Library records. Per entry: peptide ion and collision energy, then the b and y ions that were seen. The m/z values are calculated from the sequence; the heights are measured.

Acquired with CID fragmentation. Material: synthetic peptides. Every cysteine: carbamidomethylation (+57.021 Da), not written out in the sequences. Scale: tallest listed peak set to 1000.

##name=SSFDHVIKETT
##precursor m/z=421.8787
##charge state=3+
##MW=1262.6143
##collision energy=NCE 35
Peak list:
    [120.066, 3] y1
    [175.071, 89] b2
    [221.113, 3] y2
    [287.616, 4] b5²⁺
    [296.171, 2] y5²⁺
    [322.140, 3] b3
    [337.151, 14] b6²⁺
    [345.705, 20] y6²⁺
    [350.156, 3] y3
    [414.235, 27] y7²⁺
    [437.167, 2] b4
    [457.740, 1] b8²⁺
    [471.748, 53] y8²⁺
    [478.251, 19] y4
    [545.282, 1000] y9²⁺
    [572.785, 29] b10²⁺
    [574.226, 9] b5
    [588.798, 78] y10²⁺
    [591.335, 41] y5
    [673.294, 4] b6
    [690.403, 8] y6
    [786.378, 3] b7
    [827.462, 1] y7
    [914.473, 1] b8
    [942.489, 1] y8

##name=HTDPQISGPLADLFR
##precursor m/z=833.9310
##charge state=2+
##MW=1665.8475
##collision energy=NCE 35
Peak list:
    [239.114, 26] b2
    [322.187, 11] y2
    [354.141, 251] b3
    [390.188, 10] b7²⁺
    [416.240, 5] y7²⁺
    [435.271, 145] y3
    [444.751, 9] y8²⁺
    [451.194, 24] b4
    [467.225, 2] b9²⁺
    [488.267, 14] y9²⁺
    [550.298, 64] y4
    [559.285, 23] b11²⁺
    [579.252, 47] b5
    [608.838, 4] y11²⁺
    [621.336, 43] y5
    [657.364, 126] y12²⁺
    [692.336, 162] b6
    [714.878, 24] y13²⁺
    [734.420, 43] y6
    [746.875, 12] b14²⁺
    [765.402, 21] y14²⁺
    [779.368, 100] b7
    [836.390, 3] b8
    [888.494, 177] y8
    [933.442, 4] b9
    [975.526, 484] y9
    [1046.526, 31] b10
    [1088.610, 88] y10
    [1117.564, 36] b11
    [1216.668, 24] y11
    [1232.591, 131] b12
    [1313.721, 1000] y12
    [1345.675, 13] b13
    [1428.748, 233] y13
    [1492.743, 26] b14
    [1529.796, 62] y14

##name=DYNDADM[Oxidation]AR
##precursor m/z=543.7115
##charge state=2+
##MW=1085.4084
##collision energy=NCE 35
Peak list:
    [175.119, 46] y1
    [246.156, 111] y2
    [279.098, 332] b2
    [393.140, 240] b3
    [393.191, 240] y3
    [404.666, 287] y7²⁺
    [486.198, 77] y8²⁺
    [508.167, 725] b4
    [508.218, 725] y4
    [579.205, 598] b5
    [579.255, 598] y5
    [694.231, 571] b6
    [694.282, 571] y6
    [808.325, 1000] y7
    [841.267, 55] b7
    [912.304, 66] b8

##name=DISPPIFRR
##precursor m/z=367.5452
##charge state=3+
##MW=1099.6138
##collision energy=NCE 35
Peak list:
    [166.114, 3] y2²⁺
    [175.119, 36] y1
    [229.118, 645] b2
    [239.648, 3] y3²⁺
    [296.190, 7] y4²⁺
    [316.150, 61] b3
    [331.220, 5] y2
    [344.716, 25] y5²⁺
    [436.759, 1000] y7²⁺
    [463.758, 59] b8²⁺
    [478.288, 4] y3
    [493.301, 4] y8²⁺
    [510.256, 1] b5
    [623.340, 1] b6
    [688.425, 1] y5
    [770.408, 1] b7
    [785.478, 1] y6

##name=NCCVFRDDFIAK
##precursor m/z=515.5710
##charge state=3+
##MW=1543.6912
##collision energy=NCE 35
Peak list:
    [147.113, 19] y1
    [166.121, 1] y3²⁺
    [218.150, 14] y2
    [239.655, 5] y4²⁺
    [275.081, 156] b2
    [297.168, 10] y5²⁺
    [331.234, 22] y3
    [354.682, 7] y6²⁺
    [419.178, 48] b6²⁺
    [432.732, 179] y7²⁺
    [435.112, 33] b3
    [476.692, 24] b7²⁺
    [478.302, 114] y4
    [506.267, 611] y8²⁺
    [534.180, 79] b4
    [534.205, 79] b8²⁺
    [555.801, 352] y9²⁺
    [593.329, 24] y5
    [607.740, 47] b9²⁺
    [635.816, 1000] y10²⁺
    [664.282, 43] b10²⁺
    [681.248, 17] b5
    [699.800, 21] b11²⁺
    [708.356, 98] y6
    [715.831, 198] y11²⁺
    [864.457, 6] y7
    [1214.472, 9] b9

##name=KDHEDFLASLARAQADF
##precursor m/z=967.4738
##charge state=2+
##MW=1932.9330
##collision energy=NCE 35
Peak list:
    [281.113, 1] y2
    [352.150, 2] y3
    [381.188, 13] b3
    [446.238, 4] y8²⁺
    [478.727, 2] b8²⁺
    [480.209, 7] y4
    [510.231, 28] b4
    [522.243, 1] b9²⁺
    [525.272, 6] y10²⁺
    [551.246, 11] y5
    [614.304, 11] b11²⁺
    [625.258, 115] b5
    [655.349, 3] y12²⁺
    [692.354, 25] b12²⁺
    [707.347, 81] y6
    [712.862, 3] y13²⁺
    [727.873, 35] b13²⁺
    [772.326, 61] b6
    [777.383, 2] y14²⁺
    [778.384, 127] y7
    [791.902, 127] b14²⁺
    [827.421, 107] b15²⁺
    [845.913, 411] y15²⁺
    [884.934, 1000] b16²⁺
    [885.410, 1000] b7
    [891.468, 78] y8
    [903.426, 113] y16²⁺
    [956.447, 56] b8
    [978.500, 192] y9
    [1043.479, 40] b9
    [1049.537, 264] y10
    [1156.563, 59] b10
    [1162.621, 145] y11
    [1227.600, 55] b11
    [1309.690, 275] y12
    [1383.702, 40] b12
    [1424.717, 138] y13
    [1454.739, 25] b13
    [1553.759, 64] y14
    [1582.797, 3] b14
    [1653.834, 1] b15
    [1690.818, 31] y15
    [1768.861, 1] b16
    [1805.845, 6] y16

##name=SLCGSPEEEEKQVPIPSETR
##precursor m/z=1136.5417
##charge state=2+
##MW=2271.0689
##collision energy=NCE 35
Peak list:
    [361.154, 1] b3
    [405.209, 6] y3
    [418.175, 1] b4
    [492.241, 11] y4
    [505.208, 7] b5
    [577.830, 2] y10²⁺
    [589.294, 359] y5
    [602.260, 1] b6
    [642.351, 4] y11²⁺
    [687.796, 1] b12²⁺
    [702.378, 22] y6
    [706.873, 5] y12²⁺
    [731.303, 8] b7
    [737.330, 3] b13²⁺
    [771.394, 12] y13²⁺
    [799.431, 1000] y7
    [835.915, 2] y14²⁺
    [842.398, 18] b15²⁺
    [860.345, 18] b8
    [884.442, 190] y15²⁺
    [890.925, 1] b16²⁺
    [898.499, 268] y8
    [927.958, 34] y16²⁺
    [934.441, 5] b17²⁺
    [956.468, 45] y17²⁺
    [989.388, 21] b9
    [1026.558, 160] y9
    [1036.484, 136] y18²⁺
    [1093.026, 14] y19²⁺
    [1118.431, 85] b10
    [1154.653, 142] y10
    [1246.526, 45] b11
    [1283.695, 114] y11
    [1374.584, 124] b12
    [1412.738, 82] y12
    [1473.653, 451] b13
    [1541.781, 58] y13
    [1570.705, 14] b14
    [1670.823, 9] y14
    [1683.789, 198] b15
    [1767.876, 94] y15
    [1780.842, 4] b16
    [1854.908, 4] y16
    [1867.874, 4] b17
    [1911.929, 13] y17
    [1996.917, 27] b18

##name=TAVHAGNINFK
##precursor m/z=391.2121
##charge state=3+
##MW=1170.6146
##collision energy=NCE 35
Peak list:
    [147.113, 18] y1
    [147.594, 18] y2²⁺
    [173.092, 361] b2
    [204.616, 2] y3²⁺
    [272.160, 6] b3
    [294.181, 38] y2
    [318.179, 31] y5²⁺
    [346.690, 10] y6²⁺
    [382.706, 83] b8²⁺
    [408.224, 159] y3
    [409.219, 114] b4
    [439.728, 1] b9²⁺
    [480.257, 9] b5
    [500.272, 1000] y9²⁺
    [521.308, 67] y4
    [535.791, 784] y10²⁺
    [635.351, 60] y5
    [651.321, 51] b7
    [692.373, 89] y6
    [763.410, 184] y7
    [764.405, 90] b8
    [878.448, 6] b9
    [900.469, 4] y8

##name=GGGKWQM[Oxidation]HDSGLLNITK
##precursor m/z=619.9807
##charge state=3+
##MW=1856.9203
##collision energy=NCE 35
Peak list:
    [181.126, 14] y3²⁺
    [238.147, 13] y4²⁺
    [248.160, 314] y2
    [294.689, 42] y5²⁺
    [300.167, 97] b4
    [307.656, 30] b6²⁺
    [351.231, 21] y6²⁺
    [361.245, 109] y3
    [381.174, 42] b7²⁺
    [423.258, 44] y8²⁺
    [449.703, 304] b8²⁺
    [475.287, 506] y4
    [486.246, 193] b5
    [507.217, 1000] b9²⁺
    [549.301, 732] y10²⁺
    [550.733, 320] b10²⁺
    [579.243, 136] b11²⁺
    [588.372, 487] y5
    [614.305, 316] b6
    [635.785, 283] b12²⁺
    [692.327, 327] b13²⁺
    [701.456, 96] y6
    [749.349, 635] b14²⁺
    [758.477, 519] y7
    [761.340, 286] b7
    [779.888, 836] y13²⁺
    [805.891, 907] b15²⁺
    [843.935, 106] y14²⁺
    [845.509, 931] y8
    [856.415, 327] b16²⁺
    [898.399, 31] b8
    [900.957, 17] y16²⁺
    [960.536, 646] y9
    [1013.426, 38] b9
    [1097.595, 120] y10
    [1100.458, 20] b10
    [1270.563, 11] b12
    [1383.647, 29] b13
    [1497.690, 4] b14

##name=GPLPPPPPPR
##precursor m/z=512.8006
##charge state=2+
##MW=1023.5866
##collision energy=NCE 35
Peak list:
    [155.081, 8] b2
    [175.119, 13] y1
    [268.166, 20] b3
    [272.172, 13] y2
    [282.169, 40] y5²⁺
    [330.695, 38] y6²⁺
    [365.218, 26] b4
    [369.224, 6] y3
    [379.221, 1000] y7²⁺
    [435.763, 38] y8²⁺
    [462.271, 14] b5
    [466.277, 13] y4
    [484.290, 19] y9²⁺
    [559.324, 9] b6
    [563.330, 26] y5
    [656.377, 2] b7
    [660.383, 73] y6
    [753.429, 5] b8
    [757.436, 72] y7
    [850.482, 4] b9
    [870.520, 7] y8

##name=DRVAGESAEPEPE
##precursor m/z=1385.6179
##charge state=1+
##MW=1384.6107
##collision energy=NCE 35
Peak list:
    [442.241, 10] b4
    [471.209, 9] y4
    [499.262, 33] b5
    [600.251, 41] y5
    [628.305, 201] b6
    [671.288, 2] y6
    [715.337, 38] b7
    [758.320, 76] y7
    [786.374, 120] b8
    [887.363, 317] y8
    [915.417, 874] b9
    [944.384, 5] y9
    [1012.469, 53] b10
    [1015.421, 2] y10
    [1114.490, 33] y11
    [1141.512, 1000] b11
    [1238.565, 48] b12
    [1270.591, 3] y12

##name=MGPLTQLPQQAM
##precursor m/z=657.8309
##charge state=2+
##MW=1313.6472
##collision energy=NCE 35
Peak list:
    [221.095, 35] y2
    [286.122, 26] b3
    [349.154, 27] y3
    [399.206, 86] b4
    [477.213, 25] y4
    [500.254, 50] b5
    [574.265, 1000] y5
    [628.312, 299] b6
    [687.349, 282] y6
    [741.396, 863] b7
    [815.408, 80] y7
    [838.449, 21] b8
    [916.456, 218] y8
    [966.508, 55] b9
    [1029.540, 3] y9
    [1094.566, 140] b10
    [1126.593, 1] y10
    [1165.603, 51] b11
    [1183.614, 4] y11